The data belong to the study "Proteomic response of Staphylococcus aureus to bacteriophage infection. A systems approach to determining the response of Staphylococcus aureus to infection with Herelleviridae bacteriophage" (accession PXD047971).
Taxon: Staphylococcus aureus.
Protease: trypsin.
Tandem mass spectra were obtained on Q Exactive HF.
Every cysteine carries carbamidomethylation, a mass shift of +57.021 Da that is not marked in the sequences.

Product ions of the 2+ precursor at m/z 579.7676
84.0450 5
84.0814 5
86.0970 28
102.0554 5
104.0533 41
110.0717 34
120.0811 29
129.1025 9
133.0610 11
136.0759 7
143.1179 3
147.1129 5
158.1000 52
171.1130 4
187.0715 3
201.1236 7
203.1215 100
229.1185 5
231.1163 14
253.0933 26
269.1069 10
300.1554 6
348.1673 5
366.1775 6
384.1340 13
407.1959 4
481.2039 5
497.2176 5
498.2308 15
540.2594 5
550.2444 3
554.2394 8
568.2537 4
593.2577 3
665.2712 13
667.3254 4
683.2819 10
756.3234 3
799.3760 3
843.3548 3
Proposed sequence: MVEGLMHDLN - possible
Observed mass: 1157.521 Da
Fragment matches:
203.1215 → a2
104.0533 → M immonium
110.0717 → H immonium
86.0970 → L/I immonium
253.0933 → internal-HD
498.2308 → y4
231.1163 → b2
384.1340 → internal-MHD
133.0610 → y1
269.1069 → internal-MH
300.1554 → internal-EGL
366.1775 → internal-HDL
229.1185 → y2-NH3
497.2176 → internal-LMHD
102.0554 → E immonium
481.2039 → y4-NH3
84.0450 → E-H2O immonium
171.1130 → internal-GL
143.1179 → internal-GL-CO
187.0715 → internal-EG
799.3760 → y7